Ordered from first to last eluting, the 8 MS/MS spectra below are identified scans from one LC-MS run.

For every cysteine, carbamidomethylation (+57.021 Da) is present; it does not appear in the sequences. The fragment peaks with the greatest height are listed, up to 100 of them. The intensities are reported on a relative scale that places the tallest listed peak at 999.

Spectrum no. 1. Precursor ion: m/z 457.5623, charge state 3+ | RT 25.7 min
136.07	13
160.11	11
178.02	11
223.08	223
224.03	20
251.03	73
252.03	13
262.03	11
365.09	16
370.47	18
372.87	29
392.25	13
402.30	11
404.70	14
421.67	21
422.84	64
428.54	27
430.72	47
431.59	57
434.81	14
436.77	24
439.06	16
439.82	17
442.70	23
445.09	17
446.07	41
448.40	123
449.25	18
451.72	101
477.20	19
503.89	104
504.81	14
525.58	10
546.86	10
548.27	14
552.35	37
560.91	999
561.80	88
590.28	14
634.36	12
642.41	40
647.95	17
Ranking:
1. SYNFDEVVNRK (prob. 0.99)
Molecular formula: C60H91N17O20; Bond coverage: 4 of 10
Assigned peaks: 372.87 is y6++ | 503.89 is y8++ +FD | 560.91 is y9++ +N | 642.41 is y10++ +Y | 251.03 is b2 +SY | 223.08 is a2 | 451.72 is parent-H2O+++

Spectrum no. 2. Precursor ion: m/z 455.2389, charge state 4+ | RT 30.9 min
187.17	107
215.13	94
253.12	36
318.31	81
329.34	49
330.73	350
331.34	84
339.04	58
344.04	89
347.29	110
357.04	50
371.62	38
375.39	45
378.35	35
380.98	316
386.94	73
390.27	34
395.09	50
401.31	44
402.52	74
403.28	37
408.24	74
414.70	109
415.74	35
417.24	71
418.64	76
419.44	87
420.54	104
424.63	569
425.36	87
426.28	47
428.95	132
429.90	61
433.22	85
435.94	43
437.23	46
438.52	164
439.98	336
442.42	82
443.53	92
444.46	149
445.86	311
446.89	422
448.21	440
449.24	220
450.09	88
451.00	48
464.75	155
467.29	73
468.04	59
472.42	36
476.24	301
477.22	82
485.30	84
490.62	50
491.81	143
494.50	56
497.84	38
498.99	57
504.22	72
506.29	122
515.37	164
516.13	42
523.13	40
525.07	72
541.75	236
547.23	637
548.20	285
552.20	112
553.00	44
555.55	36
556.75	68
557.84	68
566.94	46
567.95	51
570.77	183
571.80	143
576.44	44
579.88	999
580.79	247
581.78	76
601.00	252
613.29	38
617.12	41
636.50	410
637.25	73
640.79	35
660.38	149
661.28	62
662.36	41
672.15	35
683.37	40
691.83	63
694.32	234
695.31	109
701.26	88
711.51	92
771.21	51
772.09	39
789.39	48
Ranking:
1. KHFEDSAITELAESIK (prob. 0.99)
Molecular formula: C80H128N20O28; Bond coverage: 6 of 15
Assigned peaks: 347.29 is y3 +SIK | 476.24 is y4 +E | 547.23 is y5 +A | 660.38 is y6 +L | 330.73 is y6++ | 789.39 is y7 +E | 445.86 is y8++ +T | 464.75 is b8++ | 515.37 is b9++ +T | 579.88 is b10++ +E | 636.50 is b11++ +L | 424.63 is b11+++ | 448.21 is b12+++ +A | 477.22 is y4 isotope | 548.20 is y5 isotope | 661.28 is y6 isotope

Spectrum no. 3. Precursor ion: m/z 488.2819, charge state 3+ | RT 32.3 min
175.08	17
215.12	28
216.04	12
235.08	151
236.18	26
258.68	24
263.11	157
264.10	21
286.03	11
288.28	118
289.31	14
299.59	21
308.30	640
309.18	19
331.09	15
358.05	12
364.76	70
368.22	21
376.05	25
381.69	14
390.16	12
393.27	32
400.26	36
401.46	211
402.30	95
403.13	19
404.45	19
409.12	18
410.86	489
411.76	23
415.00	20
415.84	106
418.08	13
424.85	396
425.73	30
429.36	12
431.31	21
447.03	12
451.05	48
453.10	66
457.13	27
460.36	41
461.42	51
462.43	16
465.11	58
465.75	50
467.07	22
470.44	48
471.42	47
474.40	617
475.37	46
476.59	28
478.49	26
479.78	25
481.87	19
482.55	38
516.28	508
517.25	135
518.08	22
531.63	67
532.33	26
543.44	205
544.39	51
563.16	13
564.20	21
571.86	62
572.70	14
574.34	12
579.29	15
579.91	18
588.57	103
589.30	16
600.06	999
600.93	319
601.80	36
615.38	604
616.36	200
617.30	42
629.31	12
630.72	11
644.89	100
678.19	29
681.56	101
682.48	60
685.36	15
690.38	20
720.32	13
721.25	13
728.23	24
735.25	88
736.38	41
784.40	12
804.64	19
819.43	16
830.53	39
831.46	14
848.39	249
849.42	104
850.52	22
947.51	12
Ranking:
1. KTVAYDGIVDLLR (prob. 0.99)
Molecular formula: C66H111N17O20; Bond coverage: 8 of 12
Assigned peaks: 288.28 is y2 +LR | 401.46 is y3 +L | 516.28 is y4 +D | 615.38 is y5 +V | 308.30 is y5++ | 364.76 is y6++ +I | 393.27 is y7++ +G | 400.26 is b4 | 678.19 is b6 +YD | 735.25 is b7 +G | 368.22 is b7++ | 848.39 is b8 +I | 424.85 is b8++ | 474.40 is b9++ +V | 588.57 is b11++ +DL | 644.89 is b12++ +L | 415.84 is b8-H2O++ | 517.25 is y4 isotope | 616.36 is y5 isotope | 736.38 is b7 isotope | 849.42 is b8 isotope

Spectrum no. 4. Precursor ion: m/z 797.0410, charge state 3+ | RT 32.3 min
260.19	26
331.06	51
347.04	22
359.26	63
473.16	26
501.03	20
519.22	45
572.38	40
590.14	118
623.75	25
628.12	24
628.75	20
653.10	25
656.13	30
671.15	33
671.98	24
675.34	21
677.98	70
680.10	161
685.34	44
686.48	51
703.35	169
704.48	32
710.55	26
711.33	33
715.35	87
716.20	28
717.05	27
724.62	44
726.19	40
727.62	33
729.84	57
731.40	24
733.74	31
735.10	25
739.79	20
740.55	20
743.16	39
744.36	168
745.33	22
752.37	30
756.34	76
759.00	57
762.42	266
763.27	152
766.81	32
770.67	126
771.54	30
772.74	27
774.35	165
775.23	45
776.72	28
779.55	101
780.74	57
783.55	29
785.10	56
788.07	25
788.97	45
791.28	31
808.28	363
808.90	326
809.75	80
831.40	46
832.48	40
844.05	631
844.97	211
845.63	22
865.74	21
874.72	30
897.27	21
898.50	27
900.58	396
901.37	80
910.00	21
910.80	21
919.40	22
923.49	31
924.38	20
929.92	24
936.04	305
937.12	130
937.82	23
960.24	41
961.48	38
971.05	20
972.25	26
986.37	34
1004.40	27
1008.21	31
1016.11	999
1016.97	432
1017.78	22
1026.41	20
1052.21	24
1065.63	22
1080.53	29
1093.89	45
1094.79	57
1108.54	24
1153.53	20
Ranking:
1. DSGVCAIAGEAGTVEFVDADHIR (prob. 0.99)
Molecular formula: C100H157N29O37S; Bond coverage: 9 of 22
Assigned peaks: 680.10 is y12++ | 715.35 is y13++ +A | 808.28 is y15++ +GE | 844.05 is y16++ +A | 900.58 is y17++ +I | 936.04 is y18++ +A | 1016.11 is y19++ +C | 260.19 is b3 +DSG | 359.26 is b4 +V | 519.22 is b5 +C | 590.14 is b6 +A | 703.35 is b7 +I | 774.35 is b8 +A | 831.40 is b9 +G | 704.48 is b7 isotope | 775.23 is b8 isotope

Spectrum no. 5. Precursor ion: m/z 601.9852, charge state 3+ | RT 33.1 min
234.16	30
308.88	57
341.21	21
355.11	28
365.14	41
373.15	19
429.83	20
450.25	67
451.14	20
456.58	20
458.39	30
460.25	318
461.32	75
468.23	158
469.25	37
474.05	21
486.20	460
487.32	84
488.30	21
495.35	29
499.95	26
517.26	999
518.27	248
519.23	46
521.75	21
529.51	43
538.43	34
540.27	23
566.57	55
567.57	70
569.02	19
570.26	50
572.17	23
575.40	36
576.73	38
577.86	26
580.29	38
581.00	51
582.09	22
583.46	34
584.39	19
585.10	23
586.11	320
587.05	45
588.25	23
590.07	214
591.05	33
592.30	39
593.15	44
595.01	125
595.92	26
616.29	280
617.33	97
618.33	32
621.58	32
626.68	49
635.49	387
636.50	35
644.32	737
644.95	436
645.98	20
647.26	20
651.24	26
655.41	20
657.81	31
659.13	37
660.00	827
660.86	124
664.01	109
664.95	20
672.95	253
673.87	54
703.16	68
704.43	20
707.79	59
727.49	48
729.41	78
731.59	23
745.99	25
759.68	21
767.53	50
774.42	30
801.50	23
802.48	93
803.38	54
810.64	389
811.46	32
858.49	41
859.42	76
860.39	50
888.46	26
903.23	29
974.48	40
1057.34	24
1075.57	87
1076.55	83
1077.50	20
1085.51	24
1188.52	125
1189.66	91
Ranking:
1. ALSTIPESFEIVGPESK (prob. 0.99)
Molecular formula: C81H130N18O28; Bond coverage: 9 of 16
Assigned peaks: 234.16 is y2 +SK | 460.25 is y4 +PE | 517.26 is y5 +G | 616.29 is y6 +V | 729.41 is y7 +I | 858.49 is y8 +E | 429.83 is y8++ | 660.00 is y12++ | 810.64 is y15++ +STI | 486.20 is b5 | 583.46 is b6 +P | 1075.57 is b10 | 1188.52 is b11 +I | 595.01 is b11++ | 644.32 is b12++ +V | 672.95 is b13++ +G | 468.23 is b5-H2O | 586.11 is b11-H2O++ | 635.49 is b12-H2O++ | 664.01 is b13-H2O++ | 461.32 is y4 isotope | 469.25 is b5-H2O isotope | 487.32 is b5 isotope | 518.27 is y5 isotope | 617.33 is y6 isotope | 1189.66 is b11 isotope

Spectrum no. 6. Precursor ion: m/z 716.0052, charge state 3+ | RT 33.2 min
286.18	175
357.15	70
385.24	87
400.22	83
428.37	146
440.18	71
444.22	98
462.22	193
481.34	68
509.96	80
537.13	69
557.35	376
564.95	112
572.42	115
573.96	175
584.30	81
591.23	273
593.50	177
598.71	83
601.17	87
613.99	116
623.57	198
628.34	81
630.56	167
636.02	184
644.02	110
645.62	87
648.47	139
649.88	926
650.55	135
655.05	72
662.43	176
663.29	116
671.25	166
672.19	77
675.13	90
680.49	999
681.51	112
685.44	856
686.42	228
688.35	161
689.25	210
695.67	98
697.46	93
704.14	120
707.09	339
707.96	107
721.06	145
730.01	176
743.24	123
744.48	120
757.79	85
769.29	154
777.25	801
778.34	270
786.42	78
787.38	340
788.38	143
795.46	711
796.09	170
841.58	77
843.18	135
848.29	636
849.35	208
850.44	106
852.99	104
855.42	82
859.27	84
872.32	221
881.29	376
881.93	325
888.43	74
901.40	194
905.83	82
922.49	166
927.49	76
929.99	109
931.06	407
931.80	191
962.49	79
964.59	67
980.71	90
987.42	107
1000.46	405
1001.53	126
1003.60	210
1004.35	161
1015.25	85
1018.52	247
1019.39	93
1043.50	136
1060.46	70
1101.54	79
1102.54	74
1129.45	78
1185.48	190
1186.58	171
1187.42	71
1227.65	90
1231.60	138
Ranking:
1. ADVVGDMVNVQGLADAEDEAK (prob. 0.99)
Molecular formula: C88H144N24O36S; Bond coverage: 16 of 20
Assigned peaks: 462.22 is y4 | 591.23 is y5 +E | 662.43 is y6 +A | 777.25 is y7 +D | 848.29 is y8 +A | 481.34 is y9++ +L | 1018.52 is y10 +G | 509.96 is y10++ | 573.96 is y11++ +Q | 623.57 is y12++ +V | 680.49 is y13++ +N | 730.01 is y14++ +V | 795.46 is y15++ +M | 852.99 is y16++ +D | 881.29 is y17++ +G | 931.06 is y18++ +V | 980.71 is y19++ +V | 286.18 is b3 +ADV | 385.24 is b4 +V | 557.35 is b6 +GD | 688.35 is b7 +M | 787.38 is b8 +V | 901.40 is b9 +N | 1185.48 is b12 +VQG | 593.50 is b12++ | 649.88 is b13++ +L | 685.44 is b14++ +A | 843.18 is b17++ +DAE | 444.22 is y4-H2O | 1129.45 is y11-NH3 | 786.42 is y15-H2O++ | 357.15 is a4 | 564.95 is b11++ or y11-H2O++ | 1000.46 is b10 or b20++ | 788.38 is b8 isotope | 849.35 is y8 isotope | 1019.39 is y10 isotope | 1186.58 is b12 isotope

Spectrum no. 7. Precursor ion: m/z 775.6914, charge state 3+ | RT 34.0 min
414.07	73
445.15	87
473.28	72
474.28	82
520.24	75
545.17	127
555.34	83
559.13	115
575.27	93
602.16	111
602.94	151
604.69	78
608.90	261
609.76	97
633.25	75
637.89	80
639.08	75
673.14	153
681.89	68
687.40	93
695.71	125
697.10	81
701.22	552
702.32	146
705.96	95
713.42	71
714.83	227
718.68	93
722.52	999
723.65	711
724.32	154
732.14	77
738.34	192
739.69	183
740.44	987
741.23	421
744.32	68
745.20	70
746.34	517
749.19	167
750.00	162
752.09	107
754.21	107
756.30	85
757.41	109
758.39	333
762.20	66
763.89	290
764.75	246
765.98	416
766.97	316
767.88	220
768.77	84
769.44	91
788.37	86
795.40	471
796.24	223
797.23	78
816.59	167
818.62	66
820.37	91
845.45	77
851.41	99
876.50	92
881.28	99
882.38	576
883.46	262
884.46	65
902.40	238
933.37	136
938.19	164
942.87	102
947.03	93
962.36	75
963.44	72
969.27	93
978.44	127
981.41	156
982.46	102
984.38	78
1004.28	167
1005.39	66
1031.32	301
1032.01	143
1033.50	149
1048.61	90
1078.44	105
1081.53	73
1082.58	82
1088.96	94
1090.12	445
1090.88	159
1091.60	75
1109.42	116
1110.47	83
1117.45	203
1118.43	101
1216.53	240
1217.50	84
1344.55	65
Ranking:
1. DNCEDGEIALVQVSGYDAEIK (prob. 0.90)
Molecular formula: C97H153N25O39S; Bond coverage: 12 of 20
Assigned peaks: 575.27 is y5 | 738.34 is y6 +Y | 795.40 is y7 +G | 882.38 is y8 +S | 981.41 is y9 +V | 555.34 is y10++ +Q | 604.69 is y11++ +V | 697.10 is y13++ +AL | 1048.61 is y19++ | 933.37 is b8 | 1004.28 is b9 +A | 1117.45 is b10 +L | 559.13 is b10++ | 1216.53 is b11 +V | 608.90 is b11++ | 1344.55 is b12 +Q | 722.52 is b13++ +V | 765.98 is b14++ +S | 1033.50 is b19++ | 1090.12 is b20++ +I | 1091.60 is y10-H2O | 713.42 is b13-H2O++ | 673.14 is b12++ or b6-H2O | 796.24 is y7 isotope | 883.46 is y8 isotope | 982.46 is y9 isotope | 1005.39 is b9 isotope | 1118.43 is b10 isotope | 1217.50 is b11 isotope

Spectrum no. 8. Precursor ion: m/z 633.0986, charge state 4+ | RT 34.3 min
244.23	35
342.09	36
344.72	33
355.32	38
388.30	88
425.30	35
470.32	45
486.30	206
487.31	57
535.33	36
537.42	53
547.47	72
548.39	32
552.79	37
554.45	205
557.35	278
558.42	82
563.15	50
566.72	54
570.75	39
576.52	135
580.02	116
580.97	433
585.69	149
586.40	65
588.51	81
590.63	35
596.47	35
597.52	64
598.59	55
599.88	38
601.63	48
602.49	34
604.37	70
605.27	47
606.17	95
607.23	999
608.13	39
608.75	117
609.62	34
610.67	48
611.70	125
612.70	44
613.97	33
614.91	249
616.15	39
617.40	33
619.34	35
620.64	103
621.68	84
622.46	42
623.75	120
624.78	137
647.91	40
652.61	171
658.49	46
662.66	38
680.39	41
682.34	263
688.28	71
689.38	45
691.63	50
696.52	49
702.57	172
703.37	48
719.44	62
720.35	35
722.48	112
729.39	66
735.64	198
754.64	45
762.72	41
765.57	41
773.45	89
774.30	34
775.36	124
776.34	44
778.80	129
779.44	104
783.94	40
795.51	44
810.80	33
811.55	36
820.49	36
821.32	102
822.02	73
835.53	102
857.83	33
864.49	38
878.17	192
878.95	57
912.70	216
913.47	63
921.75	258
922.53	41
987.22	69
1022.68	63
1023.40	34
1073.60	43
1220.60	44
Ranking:
1. DPIVYDKIEFPKPVISMAIEPK (prob. 0.99)
Molecular formula: C119H189N25O33S; Bond coverage: 13 of 21
Assigned peaks: 244.23 is y2 +PK | 486.30 is y4 +IE | 557.35 is y5 +A | 688.28 is y6 +M | 775.36 is y7 +S | 388.30 is y7++ | 607.23 is y11++ | 702.57 is y18+++ | 735.64 is y19+++ +V | 773.45 is y20+++ +I | 425.30 is b4 | 588.51 is b5 +Y | 1073.60 is b9 | 1220.60 is b10 +F | 821.32 is b14++ | 878.17 is b15++ +I | 921.75 is b16++ +S | 614.91 is b16+++ | 682.34 is b18+++ +MA | 912.70 is b16-H2O++ | 487.31 is y4 isotope | 558.42 is y5 isotope | 776.34 is y7 isotope

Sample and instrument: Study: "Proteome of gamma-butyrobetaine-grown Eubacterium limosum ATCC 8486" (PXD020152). Sampled organism(s): Eubacterium limosum. Conditions of this sample: strain: ATCC 8486; genome: CP019962.1; material: cells; treatment: gamma-butyrobetaine as growth substrate; dose: 50 mM; medium: defined anaerobic low salt medium. The proteins underwent trypsin digestion. The instrument in this experiment was Orbitrap Fusion. The fragment scans are low resolution (about ±0.5 m/z).